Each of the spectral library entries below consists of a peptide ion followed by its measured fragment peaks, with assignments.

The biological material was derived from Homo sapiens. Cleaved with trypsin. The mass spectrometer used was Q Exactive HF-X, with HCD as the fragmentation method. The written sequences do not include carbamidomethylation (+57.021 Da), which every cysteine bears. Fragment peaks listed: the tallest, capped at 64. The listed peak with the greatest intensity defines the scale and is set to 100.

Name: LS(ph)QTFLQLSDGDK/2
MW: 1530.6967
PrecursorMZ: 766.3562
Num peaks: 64
200.141 6
221.129 4 int. TF-CO
224.630 4
226.082 19
240.098 11
242.150 6 int. LQ
249.124 5 int. TF
281.123 5
299.136 5
300.241 4
300.275 11
309.120 14
310.105 5
311.171 7 b3-H3PO4
319.163 19 y3
327.129 18
355.125 19
373.136 6
394.206 4
412.220 8 b4-H3PO4
434.187 9 y4
446.203 5
456.186 17
474.199 12
521.220 38 y5
531.294 4
541.278 4
559.290 7 b5-H3PO4
587.282 7
617.317 5
634.305 38 y6
656.464 13
660.831 5 y12-H3PO4²⁺
665.823 7
672.375 13 b6-H3PO4
708.360 5
708.854 7
715.345 4
717.361 16 parent-H3PO4²⁺
717.872 6
743.457 4
744.359 11 y7-H2O
745.335 23 y7-NH3
751.505 5
762.363 39 y7
781.504 5
800.457 5
840.397 4
856.066 7
856.568 14
865.573 5
875.447 66 y8
905.554 8
1022.516 43 y9
1055.667 11
1090.513 4
1105.551 4 y10-H2O
1123.569 33 y10
1234.640 4
1251.624 5 y11
1281.645 4
1320.627 6
1331.636 6
1348.639 100
Est. probability: 99%

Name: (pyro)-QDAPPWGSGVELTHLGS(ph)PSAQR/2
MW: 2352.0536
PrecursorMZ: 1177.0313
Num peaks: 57
258.266 3
300.245 10
300.285 7
301.500 3
303.178 4 y2
353.198 8
374.217 7 y3
381.190 5
395.158 13 b4
463.250 7
558.299 52 y5
650.290 8
651.303 5
673.387 24
678.285 5 b6
684.346 15 y7-H3PO4
685.361 5
730.040 3
735.312 6 b7
782.316 4 y7
797.429 9 y8-H3PO4
838.398 4 y16²⁺
934.486 10 y9-H3PO4
935.023 3
970.490 4
979.499 34 y19-H3PO4²⁺
979.700 4
979.774 4
1011.453 3
1015.017 12 y20-H3PO4²⁺
1028.490 20 y19²⁺
1032.465 8 y9
1035.535 7 y10-H3PO4
1063.996 5 y20²⁺
1079.610 100
1079.828 2
1097.622 4
1119.040 9
1128.049 71 parent-H3PO4²⁺
1133.514 8 y10
1137.048 7
1149.631 4
1159.580 5
1168.025 5 parent-H2O²⁺
1168.554 6
1169.003 4
1277.664 8 y12-H3PO4
1376.676 5
1410.237 4
1433.740 5 y14-H3PO4
1520.787 7 y15-H3PO4
1571.750 7 b15
1577.802 11 y16-H3PO4
1675.785 9 y16
1697.797 23 b17-H3PO4
1860.941 5 y18-H3PO4
1861.911 5
Est. probability: 99%

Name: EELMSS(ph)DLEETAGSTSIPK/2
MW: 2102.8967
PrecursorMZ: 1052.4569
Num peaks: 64
217.137 5
226.155 11 y2-H2O
231.098 8 a2
241.082 10 b2-H2O
243.135 4 int. EL
244.166 100 y2
259.093 56 b2
300.251 3
326.171 10
354.166 45 b3-H2O
357.250 6 y3
367.162 5
372.177 60 b3
409.208 13
444.281 9 y4
485.207 9 b4-H2O
496.203 10
498.202 4
503.220 7 b4
545.330 11 y5
572.239 6 b5-H2O
600.298 4
614.191 4
625.247 11
632.361 7 y6
689.383 26 y7
708.289 5
711.332 4
726.293 6
729.341 4
738.300 6
756.274 5
760.422 22 y8
779.321 7
854.347 4
858.388 5
861.468 29 y9
869.370 9
872.282 4 b7
941.388 3
972.496 4 y10-H2O
980.408 4
985.368 4 b8
990.509 33 y10
998.422 5
1024.429 4
1101.549 5 y11-H2O
1111.459 3
1119.552 36 y11
1224.525 5
1232.640 13 y12
1347.669 7 y13
1416.693 11 y14-H3PO4
1417.677 7
1450.661 3
1467.687 4
1468.688 9
1485.710 49
1487.690 7
1503.718 27 y15-H3PO4
1514.657 6 y14
1601.693 6 y15
1616.739 7
1634.761 4 y16-H3PO4
Est. probability: 85%
Could also be: EELMS(ph)SDLEETAGSTSIPK 10%

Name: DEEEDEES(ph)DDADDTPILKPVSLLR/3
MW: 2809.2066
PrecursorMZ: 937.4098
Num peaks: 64
211.145 6 int. PI
212.148 23
217.083 41 a2
241.082 15 int. EE-H2O
242.186 6 int. LK
245.050 6
245.077 77 b2
259.091 19 int. EE
300.245 7
300.284 8
327.176 24
356.109 28 b3-H2O
374.119 44 b3
393.138 6
440.258 13
452.323 7 int. PILK
467.138 6
485.151 9 b4-H2O
488.317 7 y4
503.161 14 b4
512.214 11
540.213 6
568.382 27 y10²⁺
582.163 6
611.288 6
618.190 10 b5
618.905 23 y11²⁺
676.419 14 y12²⁺
684.441 100 y6
732.363 9
733.932 10 y13²⁺
769.450 18 y14²⁺
812.534 26 y7
826.962 20 y15²⁺
884.483 16 y16²⁺
918.996 28 y17-H3PO4²⁺
925.618 18 y8
967.982 9 y17²⁺
972.935 9
974.506 21
983.513 46 y18-H3PO4²⁺
1028.459 8
1037.447 11
1038.724 7
1039.023 16
1048.041 19 y19-H3PO4²⁺
1057.311 6
1077.453 5
1078.479 6
1086.985 14
1088.010 10 y19-H2O²⁺
1089.515 5
1096.532 6
1097.054 6
1105.549 26 y20-H3PO4²⁺
1135.751 47 y10
1154.531 9 y20²⁺
1160.526 9
1161.572 7
1170.062 15 y21-H3PO4²⁺
1189.033 11
1234.573 10 y22-H3PO4²⁺
1236.810 22 y11
1351.846 7 y12
Est. probability: 99%